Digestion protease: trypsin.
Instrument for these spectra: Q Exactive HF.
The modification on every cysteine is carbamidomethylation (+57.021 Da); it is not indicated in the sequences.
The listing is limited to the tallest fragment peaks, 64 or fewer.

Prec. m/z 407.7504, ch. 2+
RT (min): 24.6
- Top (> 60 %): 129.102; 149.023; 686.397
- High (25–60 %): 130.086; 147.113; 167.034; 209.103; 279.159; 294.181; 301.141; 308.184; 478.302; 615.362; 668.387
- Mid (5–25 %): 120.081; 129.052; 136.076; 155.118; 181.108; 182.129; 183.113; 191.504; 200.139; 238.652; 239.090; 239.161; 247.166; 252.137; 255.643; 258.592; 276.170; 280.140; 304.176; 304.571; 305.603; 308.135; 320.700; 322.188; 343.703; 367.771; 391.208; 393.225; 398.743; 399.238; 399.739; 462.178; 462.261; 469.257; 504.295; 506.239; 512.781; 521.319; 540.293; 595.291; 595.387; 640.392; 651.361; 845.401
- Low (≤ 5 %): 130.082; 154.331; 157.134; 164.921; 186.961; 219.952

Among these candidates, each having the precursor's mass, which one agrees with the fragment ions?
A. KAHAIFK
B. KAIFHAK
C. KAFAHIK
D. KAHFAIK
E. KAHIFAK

A fits best.

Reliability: 99%
Fragment ions: immonium F = 120.081; y(1)-H2O = 129.102; y(1)-NH3 = 130.086; y(1) = 147.113; internal AH-CO = 181.108; b(2)-H2O = 182.129; b(2)-NH3 = 183.113; b(2) = 200.139; internal AH = 209.103; y(2)-H2O = 276.170; internal AHA = 280.140; y(2) = 294.181; y(5)^2 = 308.184; internal HAI = 322.188; y(6)^2 = 343.703; b(4)-NH3 = 391.208; internal AHAI = 393.225; precursor-H2O^2 = 398.743; precursor-NH3^2 = 399.238; internal HAIF = 469.257; y(4) = 478.302; b(5)-NH3 = 504.295; b(5) = 521.319; y(5) = 615.362; a(6) = 640.392; b(6)-NH3 = 651.361; b(6) = 668.387; y(6) = 686.397